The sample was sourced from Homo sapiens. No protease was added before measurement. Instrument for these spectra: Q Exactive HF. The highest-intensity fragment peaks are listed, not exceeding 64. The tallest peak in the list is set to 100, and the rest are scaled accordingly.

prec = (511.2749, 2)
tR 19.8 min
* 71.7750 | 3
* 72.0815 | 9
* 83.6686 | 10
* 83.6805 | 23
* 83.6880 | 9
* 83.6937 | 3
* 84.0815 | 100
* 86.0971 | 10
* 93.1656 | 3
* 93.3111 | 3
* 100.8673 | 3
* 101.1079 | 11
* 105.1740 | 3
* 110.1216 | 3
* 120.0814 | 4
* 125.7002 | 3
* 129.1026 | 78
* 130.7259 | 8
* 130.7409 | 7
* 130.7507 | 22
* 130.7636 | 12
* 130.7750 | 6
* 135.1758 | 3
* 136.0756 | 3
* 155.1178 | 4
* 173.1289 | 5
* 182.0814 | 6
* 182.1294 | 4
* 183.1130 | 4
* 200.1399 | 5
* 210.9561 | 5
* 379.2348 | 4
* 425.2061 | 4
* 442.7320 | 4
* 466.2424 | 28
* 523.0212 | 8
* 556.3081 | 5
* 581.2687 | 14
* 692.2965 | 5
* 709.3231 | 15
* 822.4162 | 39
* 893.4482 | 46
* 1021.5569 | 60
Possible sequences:
1. KALQDGRAY - firm
Modifications: none
Formula: C44H72N14O14
Precursor error: +0.0 ppm
Bonds covered: 6 of 8
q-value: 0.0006
Taxon: Homo sapiens
Observed mass: 1020.535 Da
Stretches of unproven order: G6-A8
Annotation: 182.08 (y1); 466.24 (y4); 581.27 (y5); 709.32 (y6); 822.42 (y7); 893.45 (y8); 200.14 (b2); 556.31 (b5); 692.30 (y6-NH3); 182.13 (b2-H2O); 183.11 (b2-NH3); 101.11 (a1); 84.08 (imm K-NH3); 86.10 (imm L/I); 136.08 (imm Y)